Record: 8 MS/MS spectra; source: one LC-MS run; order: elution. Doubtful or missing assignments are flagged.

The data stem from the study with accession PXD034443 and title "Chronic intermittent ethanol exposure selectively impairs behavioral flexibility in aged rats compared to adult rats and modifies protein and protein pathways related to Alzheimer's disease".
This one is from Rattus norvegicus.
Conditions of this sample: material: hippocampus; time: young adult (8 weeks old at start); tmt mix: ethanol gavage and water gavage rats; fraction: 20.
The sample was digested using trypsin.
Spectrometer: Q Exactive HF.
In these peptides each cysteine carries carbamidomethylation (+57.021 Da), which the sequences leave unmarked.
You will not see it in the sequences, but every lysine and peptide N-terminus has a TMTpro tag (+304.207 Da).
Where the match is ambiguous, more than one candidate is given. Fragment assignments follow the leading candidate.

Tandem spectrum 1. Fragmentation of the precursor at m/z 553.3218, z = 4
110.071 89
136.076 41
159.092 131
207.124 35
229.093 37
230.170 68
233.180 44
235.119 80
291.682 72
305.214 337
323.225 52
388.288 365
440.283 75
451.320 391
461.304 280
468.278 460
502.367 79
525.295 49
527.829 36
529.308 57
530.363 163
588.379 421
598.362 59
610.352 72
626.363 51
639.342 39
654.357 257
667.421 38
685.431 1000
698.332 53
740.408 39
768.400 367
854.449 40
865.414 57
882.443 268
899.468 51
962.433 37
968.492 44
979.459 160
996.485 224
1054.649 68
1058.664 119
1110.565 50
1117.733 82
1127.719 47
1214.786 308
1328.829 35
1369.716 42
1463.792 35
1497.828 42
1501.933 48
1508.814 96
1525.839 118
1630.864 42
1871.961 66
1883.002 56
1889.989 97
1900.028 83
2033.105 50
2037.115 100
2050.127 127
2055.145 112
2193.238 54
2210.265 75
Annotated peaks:
y1: 451.320
y2: 588.379
y3: 685.431
y4: 1117.733
y5: 1214.786
y6: 1328.829
b1: 468.278
b2: 654.357
b3: 768.400
b4: 882.443
b5: 996.485
b7: 1525.839
y3-H2O: 667.421
b4-NH3: 865.414
b5-NH3: 979.459
b7-NH3: 1508.814
a1: 440.283
a2: 626.363
a3: 740.408
a4: 854.449
a5: 968.492
p: 2210.265
PH-CO internal: 207.124
NN internal: 229.093
PH internal: 235.119
PK-CO internal: 502.367
PK internal: 530.363
immonium H: 110.071
immonium Y: 136.076
immonium W: 159.092
intact tag: 305.214
Peptide matches:
- YWNNNPKPHK (99%)

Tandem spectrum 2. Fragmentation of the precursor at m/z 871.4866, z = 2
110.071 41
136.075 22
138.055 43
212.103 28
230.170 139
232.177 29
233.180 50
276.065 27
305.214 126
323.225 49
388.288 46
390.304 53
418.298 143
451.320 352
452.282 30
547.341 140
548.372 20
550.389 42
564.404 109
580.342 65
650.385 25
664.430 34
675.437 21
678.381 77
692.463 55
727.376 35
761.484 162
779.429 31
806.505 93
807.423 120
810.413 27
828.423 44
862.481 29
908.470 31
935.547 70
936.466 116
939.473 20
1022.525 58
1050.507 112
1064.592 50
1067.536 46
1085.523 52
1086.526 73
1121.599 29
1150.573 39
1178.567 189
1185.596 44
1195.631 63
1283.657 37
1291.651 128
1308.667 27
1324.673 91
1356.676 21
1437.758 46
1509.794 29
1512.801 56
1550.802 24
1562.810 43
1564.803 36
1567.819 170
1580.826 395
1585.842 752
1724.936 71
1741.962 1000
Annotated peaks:
y1: 451.320
y2: 564.404
y3: 692.463
y4: 806.505
y5: 935.547
y6: 1064.592
y7: 1195.631
y8: 1324.673
b1: 418.298
b2: 547.341
b3: 678.381
b4: 807.423
b5: 936.466
b6: 1050.507
b7: 1178.567
b8: 1291.651
y3-NH3: 675.437
a1: 390.304
a3: 650.385
a4: 779.429
a5: 908.470
a7: 1150.573
p-H2O++: 862.481
p: 1741.962
intact tag: 305.214
Peptide matches:
- LEMEENQLK (99%)

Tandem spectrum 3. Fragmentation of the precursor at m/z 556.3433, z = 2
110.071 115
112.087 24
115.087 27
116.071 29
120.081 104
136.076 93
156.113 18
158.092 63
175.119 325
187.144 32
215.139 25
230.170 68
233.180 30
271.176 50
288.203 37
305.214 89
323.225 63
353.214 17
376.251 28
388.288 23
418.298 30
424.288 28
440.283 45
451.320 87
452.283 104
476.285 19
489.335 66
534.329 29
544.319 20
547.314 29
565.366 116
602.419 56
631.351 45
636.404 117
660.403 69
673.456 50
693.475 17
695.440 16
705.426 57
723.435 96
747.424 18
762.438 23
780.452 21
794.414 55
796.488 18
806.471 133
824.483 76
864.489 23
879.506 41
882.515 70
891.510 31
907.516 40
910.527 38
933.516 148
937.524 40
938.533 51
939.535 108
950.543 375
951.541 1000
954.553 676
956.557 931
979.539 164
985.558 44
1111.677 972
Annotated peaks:
y1: 175.119
y2: 288.203
y4: 476.285
y5: 547.314
y6: 660.403
b1: 452.283
b2: 565.366
b3: 636.404
b4: 723.435
b5: 824.483
y1-NH3: 158.092
y2-NH3: 271.176
b4-H2O: 705.426
b5-H2O: 806.471
a1: 424.288
a4: 695.440
a5: 796.488
p: 1111.677
immonium R-NH3: 112.087
immonium F: 120.081
intact tag: 305.214
Peptide matches:
- FLASTLR (99%)

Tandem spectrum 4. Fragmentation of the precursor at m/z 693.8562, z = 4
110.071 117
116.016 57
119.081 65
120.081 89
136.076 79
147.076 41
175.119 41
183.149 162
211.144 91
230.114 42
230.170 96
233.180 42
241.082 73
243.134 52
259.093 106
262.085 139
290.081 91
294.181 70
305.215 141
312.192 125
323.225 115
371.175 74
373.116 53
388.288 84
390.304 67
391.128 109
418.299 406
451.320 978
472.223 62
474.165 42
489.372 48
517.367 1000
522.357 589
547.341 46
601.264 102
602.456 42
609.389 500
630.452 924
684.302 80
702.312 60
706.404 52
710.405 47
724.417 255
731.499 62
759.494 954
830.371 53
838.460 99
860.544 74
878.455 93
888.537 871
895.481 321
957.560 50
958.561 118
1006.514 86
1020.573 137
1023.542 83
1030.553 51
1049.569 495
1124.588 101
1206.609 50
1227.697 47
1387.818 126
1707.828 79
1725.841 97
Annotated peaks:
y1: 451.320
y2: 522.357
y3: 609.389
y4: 724.417
y5: 838.460
y6: 895.481
y7: 1023.542
y8: 1124.588
b1: 418.299
b2: 517.367
b3: 630.452
b4: 759.494
b5: 888.537
y4-H2O: 706.404
y6-NH3: 878.455
y7-NH3: 1006.514
y13-NH3: 1707.828
b6-H2O: 1030.553
a1: 390.304
a2: 489.372
a3: 602.456
a4: 731.499
a5: 860.544
PL-CO internal: 183.149
PL internal: 211.144
TQ internal: 230.114
EE-H2O internal: 241.082
IE internal: 243.134
EE internal: 259.093
TC internal: 262.085
EC internal: 290.081
PLT-H2O internal: 294.181
PLT internal: 312.192
CPL internal: 371.175
TCE-H2O internal: 373.116
TCE internal: 391.128
CPLT internal: 472.223
PLTCE internal: 601.264
PLTCET internal: 702.312
intact tag: 305.215
Peptide matches:
- LVIEECPLTCETQGNDSAK (99%)

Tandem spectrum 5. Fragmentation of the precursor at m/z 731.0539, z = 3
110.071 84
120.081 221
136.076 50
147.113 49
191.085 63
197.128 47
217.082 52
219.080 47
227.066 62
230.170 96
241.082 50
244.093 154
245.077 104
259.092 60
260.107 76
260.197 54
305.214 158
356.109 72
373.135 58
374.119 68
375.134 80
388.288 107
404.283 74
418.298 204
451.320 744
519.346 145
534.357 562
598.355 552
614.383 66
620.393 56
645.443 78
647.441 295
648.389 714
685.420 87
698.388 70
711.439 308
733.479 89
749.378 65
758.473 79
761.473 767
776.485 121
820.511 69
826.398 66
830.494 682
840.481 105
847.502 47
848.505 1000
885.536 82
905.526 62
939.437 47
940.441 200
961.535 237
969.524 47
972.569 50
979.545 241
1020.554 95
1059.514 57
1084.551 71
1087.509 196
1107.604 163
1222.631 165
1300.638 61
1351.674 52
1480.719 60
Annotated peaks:
y1: 451.320
y2: 598.355
y3: 711.439
y4: 840.481
y5: 969.524
y6: 1084.551
b1: 418.298
b2: 519.346
b3: 648.389
b4: 761.473
b5: 848.505
b6: 979.545
b7: 1107.604
b8: 1222.631
b9: 1351.674
b10: 1480.719
y2-CH4SO: 534.357
y3-CH4SO: 647.441
y4-CH4SO: 776.485
y5-CH4SO: 905.526
y6-CH4SO: 1020.554
b5-H2O: 830.494
b6-H2O: 961.535
a3: 620.393
a4: 733.479
a5: 820.511
SM-CO internal: 191.085
DE-CO internal: 217.082
SM internal: 219.080
DE-H2O internal: 227.066
EE-H2O internal: 241.082
QD internal: 244.093
DE internal: 245.077
EE internal: 259.092
MQ internal: 260.107
DEE-H2O internal: 356.109
QDE internal: 373.135
DEE internal: 374.119
MQD internal: 375.134
intact tag: 305.214
Peptide matches:
- LTELSMQDEELM[Oxidation]K (99%)

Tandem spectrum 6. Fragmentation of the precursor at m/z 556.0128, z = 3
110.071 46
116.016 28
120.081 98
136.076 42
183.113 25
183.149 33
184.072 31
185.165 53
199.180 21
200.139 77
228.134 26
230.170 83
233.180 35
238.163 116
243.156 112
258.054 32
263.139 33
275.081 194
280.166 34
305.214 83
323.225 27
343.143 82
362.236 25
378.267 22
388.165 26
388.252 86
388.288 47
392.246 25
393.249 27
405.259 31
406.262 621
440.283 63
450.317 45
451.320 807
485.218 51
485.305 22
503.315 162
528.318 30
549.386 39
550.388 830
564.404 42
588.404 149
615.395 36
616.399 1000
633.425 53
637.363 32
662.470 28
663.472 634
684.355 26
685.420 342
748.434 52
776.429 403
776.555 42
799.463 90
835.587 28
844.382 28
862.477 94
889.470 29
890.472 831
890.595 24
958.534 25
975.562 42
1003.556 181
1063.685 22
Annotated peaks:
y1: 451.320
y2: 550.388
y3: 663.472
y4: 776.555
y5: 890.595
b1: 406.262
b2: 503.315
b3: 616.399
b4: 776.429
b5: 890.472
b6: 1003.556
b2-H2O: 485.305
a1: 378.267
a3: 588.404
a4: 748.434
a5: 862.477
a6: 975.562
NI-CO internal: 200.139
NI internal: 228.134
CN internal: 275.081
LCN internal: 388.165
PLCN internal: 485.218
intact tag: 305.214
Peptide matches:
- TPLCNILVK (99%)

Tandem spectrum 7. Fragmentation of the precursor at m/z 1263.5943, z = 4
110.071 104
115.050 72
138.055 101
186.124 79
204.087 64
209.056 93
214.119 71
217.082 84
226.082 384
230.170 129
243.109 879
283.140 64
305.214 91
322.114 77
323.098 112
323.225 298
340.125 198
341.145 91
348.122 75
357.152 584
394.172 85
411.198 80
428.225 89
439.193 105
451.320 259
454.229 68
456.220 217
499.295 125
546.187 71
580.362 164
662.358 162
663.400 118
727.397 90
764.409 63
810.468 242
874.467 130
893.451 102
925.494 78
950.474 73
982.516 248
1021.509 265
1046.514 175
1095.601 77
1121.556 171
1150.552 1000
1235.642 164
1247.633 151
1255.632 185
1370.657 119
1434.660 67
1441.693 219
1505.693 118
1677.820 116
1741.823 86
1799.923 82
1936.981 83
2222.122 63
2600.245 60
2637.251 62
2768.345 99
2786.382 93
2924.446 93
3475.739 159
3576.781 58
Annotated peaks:
y1: 451.320
y2: 580.362
y3: 727.397
y4: 874.467
y6: 1046.514
y9: 1434.660
y10: 1505.693
y12: 1741.823
y3-CH4SO: 663.400
y4-CH4SO: 810.468
y5-CH4SO: 925.494
y6-CH4SO: 982.516
y7-CH4SO: 1095.601
y8-CH4SO: 1255.632
y9-CH4SO: 1370.657
y10-CH4SO: 1441.693
y12-CH4SO: 1677.820
immonium H: 110.071
intact tag: 305.214
Peptide matches:
- NQNVSMESEIYDTPENIVHGSGTQLFDHVADCLGDFM[Oxidation]EK (60%)
- none of these (40%)

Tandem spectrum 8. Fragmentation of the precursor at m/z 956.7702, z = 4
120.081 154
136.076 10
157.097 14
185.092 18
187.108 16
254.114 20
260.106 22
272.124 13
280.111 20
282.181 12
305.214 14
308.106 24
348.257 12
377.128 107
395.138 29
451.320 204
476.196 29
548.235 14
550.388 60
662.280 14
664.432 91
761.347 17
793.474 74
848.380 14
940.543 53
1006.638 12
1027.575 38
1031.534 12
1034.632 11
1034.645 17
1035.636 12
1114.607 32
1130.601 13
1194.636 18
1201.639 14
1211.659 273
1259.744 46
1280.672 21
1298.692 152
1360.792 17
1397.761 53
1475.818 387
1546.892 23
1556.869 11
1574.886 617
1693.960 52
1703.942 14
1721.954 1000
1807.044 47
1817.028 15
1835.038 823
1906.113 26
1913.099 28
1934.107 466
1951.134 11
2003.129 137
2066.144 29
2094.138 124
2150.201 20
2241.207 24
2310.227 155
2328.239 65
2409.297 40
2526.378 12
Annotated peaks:
y1: 451.320
y2: 550.388
y3: 664.432
y4: 793.474
y5: 940.543
y6: 1027.575
y7: 1114.607
y8: 1211.659
y9: 1298.692
y10: 1397.761
b6: 1034.632
b8: 1259.744
b9: 1360.792
b10: 1475.818
b11: 1574.886
b12: 1721.954
b13: 1835.038
b14: 1934.107
b15: 2094.138
b16: 2241.207
b17: 2328.239
b19: 2526.378
y8-NH3: 1194.636
y9-H2O: 1280.672
b11-H2O: 1556.869
b12-H2O: 1703.942
b13-H2O: 1817.028
b17-H2O: 2310.227
b18-H2O: 2409.297
a6: 1006.638
a11: 1546.892
a12: 1693.960
a13: 1807.044
a14: 1906.113
a15: 2066.144
SP-CO internal: 157.097
SP internal: 185.092
SV internal: 187.108
SPS-H2O internal: 254.114
VC internal: 260.106
SPS internal: 272.124
CF-CO internal: 280.111
CF internal: 308.106
CFS-H2O internal: 377.128
CFS internal: 395.138
PSSFE internal: 548.235
PSSFEN internal: 662.280
immonium F: 120.081
immonium Y: 136.076
intact tag: 305.214
b6 isotope: 1035.636
Peptide matches:
- LRPLSYPQTDVFLVCFSVVSPSSFENVK (99%)